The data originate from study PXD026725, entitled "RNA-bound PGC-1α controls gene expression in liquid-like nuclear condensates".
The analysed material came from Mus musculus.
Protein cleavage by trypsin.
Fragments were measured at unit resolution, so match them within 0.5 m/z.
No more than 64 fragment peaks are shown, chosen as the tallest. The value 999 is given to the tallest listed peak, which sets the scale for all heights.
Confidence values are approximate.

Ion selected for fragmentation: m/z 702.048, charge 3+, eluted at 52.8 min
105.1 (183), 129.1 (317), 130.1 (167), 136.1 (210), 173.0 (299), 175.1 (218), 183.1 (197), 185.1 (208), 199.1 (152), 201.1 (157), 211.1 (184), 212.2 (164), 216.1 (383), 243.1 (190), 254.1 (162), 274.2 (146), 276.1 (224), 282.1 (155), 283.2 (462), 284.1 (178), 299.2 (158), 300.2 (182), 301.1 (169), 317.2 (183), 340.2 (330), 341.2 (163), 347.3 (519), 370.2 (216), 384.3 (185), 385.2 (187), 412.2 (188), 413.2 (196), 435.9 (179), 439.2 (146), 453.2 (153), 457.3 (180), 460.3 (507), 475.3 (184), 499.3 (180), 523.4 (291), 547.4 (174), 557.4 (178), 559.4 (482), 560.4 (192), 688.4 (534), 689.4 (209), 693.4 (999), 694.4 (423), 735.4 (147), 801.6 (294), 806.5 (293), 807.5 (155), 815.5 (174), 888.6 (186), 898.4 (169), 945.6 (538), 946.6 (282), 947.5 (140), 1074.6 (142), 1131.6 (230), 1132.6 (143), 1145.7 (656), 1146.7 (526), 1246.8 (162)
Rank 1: ETSLEGATAVPLEIPPSHKK, fairly confident, 90%
Mods: none
Calculated mass: 2103.1212 Da
Matched intensity: 33%
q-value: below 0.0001
From protein: Nascent polypeptide-associated complex subunit alpha, muscle-specific form (Naca, P70670)
Taxon: Mus musculus
Residues whose order the peaks leave open: E1-A7, T8-V10, P11-E13, H18-K20
Interpreted peaks: 129.1 is y1-H2O; 300.2 is b3-H2O; 347.3 is y6 2+; 412.2 is y3; 413.2 is b4-H2O; 499.3 is y4; 688.4 is b7; 689.4 is b7 13C; 693.4 is y6; 694.4 is y6 13C; 806.5 is y7; 807.5 is y7 13C; 1145.7 is y10; 1146.7 is y10 13C